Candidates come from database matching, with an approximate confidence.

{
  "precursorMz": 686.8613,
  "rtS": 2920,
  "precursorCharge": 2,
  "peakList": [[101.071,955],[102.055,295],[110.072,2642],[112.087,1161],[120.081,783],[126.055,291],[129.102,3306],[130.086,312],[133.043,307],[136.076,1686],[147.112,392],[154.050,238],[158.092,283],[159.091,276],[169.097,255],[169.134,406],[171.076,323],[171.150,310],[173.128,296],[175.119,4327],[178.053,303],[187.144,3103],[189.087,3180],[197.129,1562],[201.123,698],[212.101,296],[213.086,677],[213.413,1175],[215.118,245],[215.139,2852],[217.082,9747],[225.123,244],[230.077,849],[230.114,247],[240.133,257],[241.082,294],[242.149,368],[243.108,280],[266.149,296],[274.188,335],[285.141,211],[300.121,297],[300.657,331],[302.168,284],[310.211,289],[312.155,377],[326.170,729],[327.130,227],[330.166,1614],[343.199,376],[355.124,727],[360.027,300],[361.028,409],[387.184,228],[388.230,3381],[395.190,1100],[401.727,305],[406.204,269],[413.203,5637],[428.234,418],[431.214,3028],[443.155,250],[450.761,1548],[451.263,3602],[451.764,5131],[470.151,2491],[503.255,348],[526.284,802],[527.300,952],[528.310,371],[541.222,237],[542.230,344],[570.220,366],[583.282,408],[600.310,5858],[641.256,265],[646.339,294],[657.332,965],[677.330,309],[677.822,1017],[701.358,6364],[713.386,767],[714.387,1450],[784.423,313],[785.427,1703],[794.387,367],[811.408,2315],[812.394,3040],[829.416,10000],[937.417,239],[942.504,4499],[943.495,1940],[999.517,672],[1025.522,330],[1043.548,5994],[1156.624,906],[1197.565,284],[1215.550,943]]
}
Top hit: SEITIQTPDNVR, probability 99%
Calculated monoisotopic mass: 1371.6994 Da
Precursor mass error: +6.3 ppm
Intensity explained: 64%
Bonds covered: 10 of 11
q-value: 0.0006
Organism: Dreissena polymorpha
Measured neutral mass: 1371.708 Da
Cleavage: one end was not made by the enzyme
Assigned peaks:
* 175.119 = y1
* 274.188 = y2
* 388.230 = y3
* 503.255 = y4
* 600.310 = y5
* 701.358 = y6
* 829.416 = y7
* 942.504 = y8
* 1043.548 = y9
* 1156.624 = y10
* 217.082 = b2
* 330.166 = b3
* 431.214 = b4
* 158.092 = y1-NH3
* 583.282 = y5-NH3
* 811.408 = y7-H2O
* 812.394 = y7-NH3
* 406.204 = y7-H2O++
* 312.155 = b3-H2O
* 413.203 = b4-H2O
* 526.284 = b5-H2O
* 189.087 = a2
* 302.168 = a3
* 187.144 = int. IT-CO
* 197.129 = int. IT-H2O
* 212.101 = int. QT-H2O
* 213.086 = int. PD
* 215.139 = int. IT
* 230.077 = int. DN
* 230.114 = int. QT
* 242.149 = int. IQ
* 327.130 = int. PDN
* 343.199 = int. TIQ
* 101.071 = imm Q
* 102.055 = imm E
* 112.087 = imm R-NH3

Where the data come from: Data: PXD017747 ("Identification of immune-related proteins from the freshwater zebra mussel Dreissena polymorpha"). The biological material was derived from Dreissena polymorpha. Cleavage enzyme: trypsin. Measured on Q Exactive HF.